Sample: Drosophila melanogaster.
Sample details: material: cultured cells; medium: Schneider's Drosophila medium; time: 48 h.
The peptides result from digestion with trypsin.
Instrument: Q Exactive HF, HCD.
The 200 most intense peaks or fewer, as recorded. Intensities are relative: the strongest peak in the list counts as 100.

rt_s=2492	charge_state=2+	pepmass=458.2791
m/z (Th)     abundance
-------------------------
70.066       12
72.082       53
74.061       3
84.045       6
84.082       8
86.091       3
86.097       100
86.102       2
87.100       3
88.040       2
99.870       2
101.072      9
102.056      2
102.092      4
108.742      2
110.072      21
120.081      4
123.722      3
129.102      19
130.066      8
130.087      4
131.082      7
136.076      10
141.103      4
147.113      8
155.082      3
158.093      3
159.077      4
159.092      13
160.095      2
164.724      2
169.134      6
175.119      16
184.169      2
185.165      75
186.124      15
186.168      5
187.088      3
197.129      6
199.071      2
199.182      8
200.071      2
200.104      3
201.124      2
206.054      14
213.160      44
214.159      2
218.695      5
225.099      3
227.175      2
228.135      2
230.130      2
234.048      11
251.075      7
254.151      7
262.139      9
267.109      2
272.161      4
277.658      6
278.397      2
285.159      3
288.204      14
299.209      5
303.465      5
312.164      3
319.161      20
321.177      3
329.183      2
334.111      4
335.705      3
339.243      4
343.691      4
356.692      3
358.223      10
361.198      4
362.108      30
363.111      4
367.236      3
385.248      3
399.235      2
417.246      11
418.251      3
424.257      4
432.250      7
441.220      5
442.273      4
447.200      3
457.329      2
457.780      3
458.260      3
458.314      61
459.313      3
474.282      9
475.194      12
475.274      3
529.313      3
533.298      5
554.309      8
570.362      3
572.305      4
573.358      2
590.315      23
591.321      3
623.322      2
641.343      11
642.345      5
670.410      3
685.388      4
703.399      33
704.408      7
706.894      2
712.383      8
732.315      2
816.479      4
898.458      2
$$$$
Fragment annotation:
| m/z | ion |
|---|---|
| 72.082 | V immonium |
| 74.061 | T immonium |
| 84.082 | K-NH3 immonium |
| 86.097 | L/I immonium |
| 87.100 | L/I immonium+i |
| 88.040 | D immonium |
| 131.082 | internal GT-CO |
| 159.077 | internal GT |
| 185.165 | a2 |
| 186.124 | internal GK |
| 186.168 | a2+i |
| 199.182 | internal LL-CO |
| 213.160 | b2 |
| 227.175 | internal LL |
| 254.151 | internal LGT-H2O |
| 262.139 | y2 |
| 272.161 | internal LGT |
| 299.209 | internal LGK |
| 319.161 | y3 |
| 329.183 | internal GTLG |
| 343.691 | y7-NH3²⁺ |
| 385.248 | internal LLGT |
| 432.250 | y4 |
| 533.298 | y5 |
| 572.305 | y6-H2O |
| 590.315 | y6 |
| 591.321 | y6+i |
| 685.388 | y7-H2O |
| 703.399 | y7 |
| 704.408 | y7+i |
| 816.479 | y8 |
Shortlist: {"VLLGTLGKD": "confident"}
Mods: none; Calculated mass: 914.5437 Da; Precursor mass error: -0.0 ppm; Explained intensity: 48%; Backbone bonds with an ion: 7 of 8; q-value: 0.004; Protein match: Carnosine dipeptidase 2, isoform A (Cndp2, Q8MT58); Organism: Drosophila melanogaster; Neutral mass: 914.544 Da; Peptide ends: one end was not made by the enzyme; Order taken from the database: K8-D9